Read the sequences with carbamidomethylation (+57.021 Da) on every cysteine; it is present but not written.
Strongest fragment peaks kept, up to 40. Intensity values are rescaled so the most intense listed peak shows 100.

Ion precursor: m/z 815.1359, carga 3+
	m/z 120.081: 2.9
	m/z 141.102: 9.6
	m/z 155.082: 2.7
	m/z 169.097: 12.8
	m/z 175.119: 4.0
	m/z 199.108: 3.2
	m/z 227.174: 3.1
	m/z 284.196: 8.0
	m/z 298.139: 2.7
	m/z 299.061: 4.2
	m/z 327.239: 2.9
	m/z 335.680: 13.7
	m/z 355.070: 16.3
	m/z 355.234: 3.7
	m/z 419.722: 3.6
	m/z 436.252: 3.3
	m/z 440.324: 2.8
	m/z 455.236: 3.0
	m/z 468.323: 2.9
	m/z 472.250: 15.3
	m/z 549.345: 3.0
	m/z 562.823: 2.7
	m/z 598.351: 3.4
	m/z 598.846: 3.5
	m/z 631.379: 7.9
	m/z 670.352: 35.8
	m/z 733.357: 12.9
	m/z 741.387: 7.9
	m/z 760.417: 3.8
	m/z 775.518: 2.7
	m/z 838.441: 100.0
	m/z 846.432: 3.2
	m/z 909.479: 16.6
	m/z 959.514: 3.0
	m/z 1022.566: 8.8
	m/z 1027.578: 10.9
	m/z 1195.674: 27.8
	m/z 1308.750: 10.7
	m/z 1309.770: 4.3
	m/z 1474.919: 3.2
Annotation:
175.119: y1
472.250: y4
670.352: y6
335.680: y6++
741.387: y7
838.441: y8
419.722: y8++
909.479: y9
455.236: y9++
1022.566: y10
284.196: b3
468.323: b5
631.379: b6
760.417: b7
1027.578: b10
1195.674: b12
1308.750: b13
440.324: a5
141.102: PA-CO internal
155.082: GP internal
169.097: PA internal
199.108: PT internal
227.174: LL internal
298.139: PAE internal
355.234: GLLA internal
436.252: PLGPA internal
Putative peptide: LGLLAYEPLGPALLLAPAPTPAER [0.98]
Chemical formula: C115H187N27O31
Theoretical neutral mass: 2442.3886 Da
Precursor error: -1.1 ppm
Bonds covered: 14 of 23
Residues whose order the peaks leave open: L1-L3, L4-A5, P8-G10, P11-A12, P19-T20, P21-E23

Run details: The sample was taken from Homo sapiens. Fragmented using HCD.